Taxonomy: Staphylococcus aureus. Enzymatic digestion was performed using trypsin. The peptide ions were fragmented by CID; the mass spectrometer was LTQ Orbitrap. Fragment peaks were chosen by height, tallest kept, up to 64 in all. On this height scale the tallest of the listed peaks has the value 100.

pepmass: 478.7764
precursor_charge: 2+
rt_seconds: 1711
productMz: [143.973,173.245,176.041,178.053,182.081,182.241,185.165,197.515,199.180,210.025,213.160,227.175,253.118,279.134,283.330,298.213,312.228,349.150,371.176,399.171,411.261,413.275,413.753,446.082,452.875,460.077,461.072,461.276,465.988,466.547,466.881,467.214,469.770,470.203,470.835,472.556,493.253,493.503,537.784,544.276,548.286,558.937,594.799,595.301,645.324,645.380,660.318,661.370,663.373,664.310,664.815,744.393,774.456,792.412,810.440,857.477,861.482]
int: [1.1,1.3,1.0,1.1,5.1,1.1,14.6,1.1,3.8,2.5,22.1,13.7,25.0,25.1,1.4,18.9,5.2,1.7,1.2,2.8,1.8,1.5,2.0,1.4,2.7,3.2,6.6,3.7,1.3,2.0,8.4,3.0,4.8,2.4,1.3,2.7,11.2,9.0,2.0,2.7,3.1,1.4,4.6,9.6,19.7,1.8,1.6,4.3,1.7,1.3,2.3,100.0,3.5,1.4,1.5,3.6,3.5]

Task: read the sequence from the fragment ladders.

Precursor (2+) at m/z 478.7764: neutral mass 955.538 Da.

In the y series, reading runs from the C-terminus and begins at water plus a proton (19.018):
y ion 544.276: +525.258 = residues not identified by this step
y ion 645.324: +101.048 = T
y ion 744.393: +99.069 = V
y ion 857.477: +113.084 = L/I
Difference between MH+ and the last y ion: 99.07 = V

Beginning at a proton (1.007), read the b ions from the N-terminus:
b2 213.160: +212.153 = a gap consistent with L/I + V
b3 312.228: +99.068 = V
b4 413.275: +101.047 = T
b ion 810.440: +397.165 = residues not identified by this step
Final b -> MH+ less water: 128.09 = K

Reading, N- to C-terminus: VLVT(397.165 Da)K (unresolved stretches are given as masses). Any L could be I.

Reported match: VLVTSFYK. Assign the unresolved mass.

Gap 397.165 -> SFY (397.164)
The whole peptide comes to 955.538 Da, against 955.538 measured.

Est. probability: 0.98
Assigned peaks: a2 = 185.165; b2 = 213.160; b3 = 312.228; b4 = 413.275; prec-H2O²⁺ = 469.770; y4 = 544.276; y5 = 645.324; y6 = 744.393; b7 = 810.440; y7 = 857.477